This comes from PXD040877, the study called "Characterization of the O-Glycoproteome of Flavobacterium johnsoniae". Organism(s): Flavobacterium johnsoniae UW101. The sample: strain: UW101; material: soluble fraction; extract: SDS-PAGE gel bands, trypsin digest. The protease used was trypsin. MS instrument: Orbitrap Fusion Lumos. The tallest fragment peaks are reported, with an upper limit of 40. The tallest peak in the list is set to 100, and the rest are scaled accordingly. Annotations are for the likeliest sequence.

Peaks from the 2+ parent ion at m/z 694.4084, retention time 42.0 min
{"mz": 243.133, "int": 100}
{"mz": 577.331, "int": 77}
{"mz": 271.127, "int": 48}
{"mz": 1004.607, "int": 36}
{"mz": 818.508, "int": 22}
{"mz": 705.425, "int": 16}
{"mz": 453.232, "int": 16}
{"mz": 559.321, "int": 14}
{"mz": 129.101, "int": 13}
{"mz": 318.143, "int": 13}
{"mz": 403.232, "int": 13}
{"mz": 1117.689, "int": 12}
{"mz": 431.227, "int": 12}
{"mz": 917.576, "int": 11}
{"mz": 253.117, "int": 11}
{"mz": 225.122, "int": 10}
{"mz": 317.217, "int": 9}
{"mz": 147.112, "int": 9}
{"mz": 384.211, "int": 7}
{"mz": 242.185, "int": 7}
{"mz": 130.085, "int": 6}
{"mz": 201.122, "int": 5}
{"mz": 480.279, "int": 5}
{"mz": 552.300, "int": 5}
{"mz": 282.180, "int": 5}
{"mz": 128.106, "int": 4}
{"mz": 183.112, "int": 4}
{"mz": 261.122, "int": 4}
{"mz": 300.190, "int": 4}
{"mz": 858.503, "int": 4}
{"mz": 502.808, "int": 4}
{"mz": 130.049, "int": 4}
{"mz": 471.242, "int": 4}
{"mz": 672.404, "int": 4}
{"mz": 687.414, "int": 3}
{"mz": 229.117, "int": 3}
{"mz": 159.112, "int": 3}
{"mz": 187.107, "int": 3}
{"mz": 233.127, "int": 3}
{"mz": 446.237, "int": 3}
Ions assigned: {"147.11": "y1 +K", "317.22": "y3 +GI", "480.28": "y4 +Y", "577.33": "y5 +P", "705.43": "y6 +K", "818.51": "y7 +L", "917.58": "y8 +V", "1004.61": "y9 +S", "502.81": "y9++", "1117.69": "y10 +L", "271.13": "b2 +(ac)-DL", "384.21": "b3 +L", "471.24": "b4 +S", "129.10": "y1-H2O", "130.09": "y1-NH3", "242.19": "y2-H2O", "300.19": "y3-NH3", "253.12": "b2-H2O", "453.23": "b4-H2O", "552.30": "b5-H2O", "130.05": "a1", "243.13": "a2", "159.11": "SV-CO internal", "183.11": "LS-H2O internal", "187.11": "SV internal", "201.12": "LS internal", "233.13": "PY-CO internal", "261.12": "PY internal", "318.14": "PYG internal", "431.23": "PYGI internal", "446.24": "KPYG internal"}
Suggested sequence: (ac)-DLLSVLKPYGIK
Reliability: 80%